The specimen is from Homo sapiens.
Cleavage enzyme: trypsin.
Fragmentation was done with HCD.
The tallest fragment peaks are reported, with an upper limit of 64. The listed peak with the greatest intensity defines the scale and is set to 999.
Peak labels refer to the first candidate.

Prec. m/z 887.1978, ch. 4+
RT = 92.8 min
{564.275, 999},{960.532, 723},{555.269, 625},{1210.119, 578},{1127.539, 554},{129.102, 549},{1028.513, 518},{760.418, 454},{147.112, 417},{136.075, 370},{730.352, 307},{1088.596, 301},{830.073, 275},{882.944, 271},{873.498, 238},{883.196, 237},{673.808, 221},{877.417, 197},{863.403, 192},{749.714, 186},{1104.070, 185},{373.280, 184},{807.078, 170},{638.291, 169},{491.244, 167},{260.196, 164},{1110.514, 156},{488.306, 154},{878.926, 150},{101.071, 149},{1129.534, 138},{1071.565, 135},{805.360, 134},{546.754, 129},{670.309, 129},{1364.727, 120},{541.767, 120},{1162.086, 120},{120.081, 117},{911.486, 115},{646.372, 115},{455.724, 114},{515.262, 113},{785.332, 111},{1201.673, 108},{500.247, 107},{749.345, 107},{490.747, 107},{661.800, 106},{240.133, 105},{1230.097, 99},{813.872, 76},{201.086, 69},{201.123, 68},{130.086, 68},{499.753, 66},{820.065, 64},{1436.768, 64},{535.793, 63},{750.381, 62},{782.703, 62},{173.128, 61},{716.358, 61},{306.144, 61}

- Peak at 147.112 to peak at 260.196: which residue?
  Taking the difference yields 113.084, in agreement with leucine or isoleucine (L/I), residue mass 113.084.

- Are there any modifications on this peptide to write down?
  No modification to report.

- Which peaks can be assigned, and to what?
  [(147.112, "y1+ +K"), (260.196, "y2+ +L"), (373.280, "y3+ +L"), (488.306, "y4+ +D"), (646.372, "y6+ +SA"), (760.418, "y7+ +N"), (873.498, "y8+ +L"), (960.532, "y9+ +S"), (1088.596, "y10+ +Q"), (1201.673, "y11+ +L"), (1364.727, "y12+ +Y"), (1104.070, "y21++"), (1210.119, "y23++ +PD"), (807.078, "y23+++"), (499.753, "b8++"), (1127.539, "b9+ +E"), (564.275, "b9++"), (670.309, "b11++ +PD"), (749.345, "b13++ +GT"), (813.872, "b14++ +E"), (863.403, "b15++ +V"), (820.065, "b22+++"), (129.102, "y1-H2O+"), (130.086, "y1-NH3+"), (1071.565, "y10-NH3+"), (535.793, "y10-H2O++"), (240.133, "b2-NH3+"), (120.081, "b2-H2O++"), (455.724, "b7-NH3++"), (490.747, "b8-H2O++"), (491.244, "b8-NH3++"), (1110.514, "b9-NH3+"), (555.269, "b9-H2O++"), (661.800, "b11-NH3++"), (805.360, "b14-NH3++"), (101.071, "a1+"), (882.944, "p-NH3++++"), (173.128, "SL-CO internal"), (201.086, "AE internal"), (201.123, "SL internal"), (306.144, "AAY internal"), (136.075, "Y immonium"), (883.196, "p-NH3++++ isotope")]

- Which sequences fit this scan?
  QKQREEQAEPDGTEVADKAAYLQSLNSADLLK (99%)

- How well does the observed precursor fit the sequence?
  The calculated value is m/z 887.1984, and the resulting error is -0.7 ppm.

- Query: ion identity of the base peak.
  m/z 564.275: b9++, the first 9 residues (QKQREEQAE), charge 2+.

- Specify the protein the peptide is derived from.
  Myosin-2 (MYH2, Q9UKX2), residues 369 to 400; the same sequence is also encoded elsewhere (other genes: 1).